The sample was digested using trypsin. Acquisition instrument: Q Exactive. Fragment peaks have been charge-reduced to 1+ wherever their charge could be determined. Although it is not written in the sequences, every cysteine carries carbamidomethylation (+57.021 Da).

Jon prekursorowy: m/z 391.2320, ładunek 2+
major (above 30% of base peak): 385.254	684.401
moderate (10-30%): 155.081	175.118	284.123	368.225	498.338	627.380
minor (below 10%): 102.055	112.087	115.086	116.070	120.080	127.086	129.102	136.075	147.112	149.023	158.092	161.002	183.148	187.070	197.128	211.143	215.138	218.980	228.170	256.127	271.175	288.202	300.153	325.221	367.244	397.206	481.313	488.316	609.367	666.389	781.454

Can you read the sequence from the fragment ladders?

The neutral mass of the precursor (m/z 391.2320, 2+) is 780.449 Da.

Stepping through the y ions from the C-terminus, beginning from water plus a proton (19.018):
y1 175.118: +156.100 = R
y2 288.202: +113.084 = L/I
y3 385.254: +97.052 = P
y4 498.338: +113.084 = L/I
y5 627.380: +129.042 = E
y6 684.401: +57.021 = G
What is left from the last y ion to MH+: 97.06 = P

b ladder, read from the N-terminal end, beginning with a proton (1.007):
b2 155.081: +154.074 = a gap, perhaps G + P
b3 284.123: +129.042 = E
b4 397.206: +113.083 = L/I
Last b -> MH+ - H2O (whole peptide): 366.24 = a stretch that the mass alone does not identify

We match the spectrum to PGEIPLR, calculated mass 780.449 Da. The mass differences alone cannot distinguish L from I.

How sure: 0.99
Peak labels:
- immonium E, 102.055
- immonium R-NH3, 112.087
- a(2), 127.086
- b(2), 155.081
- y(1)-NH3, 158.092
- y(1), 175.118
- int IP-CO, 183.148
- int GE, 187.070
- int IP, 211.143
- a(3), 256.127
- y(2)-NH3, 271.175
- b(3), 284.123
- y(2), 288.202
- int GEI, 300.153
- y(3)-H2O, 367.244
- y(3)-NH3, 368.225
- y(3), 385.254
- b(4), 397.206
- y(4)-NH3, 481.313
- y(4), 498.338
- y(5)-H2O, 609.367
- y(5), 627.380
- y(6)-H2O, 666.389
- y(6), 684.401
- precursor, 781.454